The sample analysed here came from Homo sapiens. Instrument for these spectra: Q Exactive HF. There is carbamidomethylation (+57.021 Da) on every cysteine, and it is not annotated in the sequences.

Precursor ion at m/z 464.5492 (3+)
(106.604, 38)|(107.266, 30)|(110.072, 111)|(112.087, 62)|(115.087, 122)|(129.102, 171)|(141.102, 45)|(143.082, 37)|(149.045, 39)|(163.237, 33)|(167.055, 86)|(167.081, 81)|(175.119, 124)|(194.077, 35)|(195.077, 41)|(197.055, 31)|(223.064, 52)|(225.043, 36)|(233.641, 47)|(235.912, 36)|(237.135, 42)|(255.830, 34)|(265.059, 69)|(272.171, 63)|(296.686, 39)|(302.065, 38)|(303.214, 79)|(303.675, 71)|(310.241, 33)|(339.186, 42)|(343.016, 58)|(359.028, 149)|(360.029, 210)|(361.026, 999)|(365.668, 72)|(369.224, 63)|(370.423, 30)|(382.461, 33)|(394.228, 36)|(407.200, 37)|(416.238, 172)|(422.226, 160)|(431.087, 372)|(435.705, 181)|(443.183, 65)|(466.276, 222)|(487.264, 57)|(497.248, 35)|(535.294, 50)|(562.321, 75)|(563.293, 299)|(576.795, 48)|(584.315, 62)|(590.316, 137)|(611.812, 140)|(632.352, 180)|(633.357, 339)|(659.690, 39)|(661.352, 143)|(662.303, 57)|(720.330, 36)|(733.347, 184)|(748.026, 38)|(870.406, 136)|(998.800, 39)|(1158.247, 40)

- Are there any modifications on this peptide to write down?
  Yes - phosphorylation on S3.

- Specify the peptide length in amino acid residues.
  Its length is 12 residues.

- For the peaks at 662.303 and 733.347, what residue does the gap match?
  With a residue mass of 71.037, alanine (A) matches the gap of 71.044.

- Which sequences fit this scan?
  AAS[+79.9663]LVHADDEKR
Confidence in the match: high, 99%

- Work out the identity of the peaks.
  110.072 Imm-H
112.087 Imm-R-NH3
115.087 a2
143.082 b2
175.119 y1
303.214 y2
365.668 b7++
435.705 y7++
611.812 y11-H3PO4++
632.352 b7-H3PO4
662.303 y5
733.347 y6
870.406 y7

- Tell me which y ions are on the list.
  y1, y2, y5, y6 and y7.

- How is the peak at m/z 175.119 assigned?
  m/z 175.119 represents y1, namely the last residue (R), charge 1+.

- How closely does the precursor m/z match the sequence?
  The m/z should be 464.5487 in theory, so the error is +1.1 ppm.